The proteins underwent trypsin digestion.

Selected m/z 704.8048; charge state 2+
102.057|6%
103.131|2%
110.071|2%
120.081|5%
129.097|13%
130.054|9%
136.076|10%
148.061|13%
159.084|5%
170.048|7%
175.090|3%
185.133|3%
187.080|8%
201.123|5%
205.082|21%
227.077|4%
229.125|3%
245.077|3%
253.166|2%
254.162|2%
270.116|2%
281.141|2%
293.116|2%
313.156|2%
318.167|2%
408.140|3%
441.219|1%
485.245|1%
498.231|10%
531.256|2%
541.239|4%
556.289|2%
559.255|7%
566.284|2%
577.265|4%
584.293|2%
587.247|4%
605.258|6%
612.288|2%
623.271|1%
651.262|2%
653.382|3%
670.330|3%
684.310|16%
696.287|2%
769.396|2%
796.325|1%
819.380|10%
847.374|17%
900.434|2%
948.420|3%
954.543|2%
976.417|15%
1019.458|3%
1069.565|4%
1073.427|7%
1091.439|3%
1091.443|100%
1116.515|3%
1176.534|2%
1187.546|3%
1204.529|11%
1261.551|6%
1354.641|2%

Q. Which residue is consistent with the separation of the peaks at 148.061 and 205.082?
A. Observed difference: 57.021. Matching residue: glycine (G). Residue mass: 57.021.

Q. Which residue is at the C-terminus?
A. It is glutamate (E).

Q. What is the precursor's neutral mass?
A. 1407.595 Da, from (m/z − 1.00728) × 2.

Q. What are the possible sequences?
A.
* RPEDWYEDIGE	99%

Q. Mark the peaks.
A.
- y1, 148.06
- y2, 205.08
- y3, 318.17
- b2, 254.16
- b4, 498.23
- b5, 684.31
- b6, 847.37
- b7, 976.42
- b8, 1091.44
- b9, 1204.53
- b10, 1261.55
- b8-18, 1073.43
- a6, 819.38
- a7, 948.42
- a9, 1176.53
- prec-17(2+), 696.29
- int. ED, 245.08
- int. YE, 293.12
- int. YED, 408.14
- imm E, 102.06
- imm Y, 136.08

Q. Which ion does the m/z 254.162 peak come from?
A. The signal at m/z 254.162 is annotated b2: the first 2 residues (RP), charge 1+.

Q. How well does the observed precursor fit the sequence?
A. The mass error is +0.5 ppm, as the calculated m/z is 704.8044.

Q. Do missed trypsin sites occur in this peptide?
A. Zero missed sites.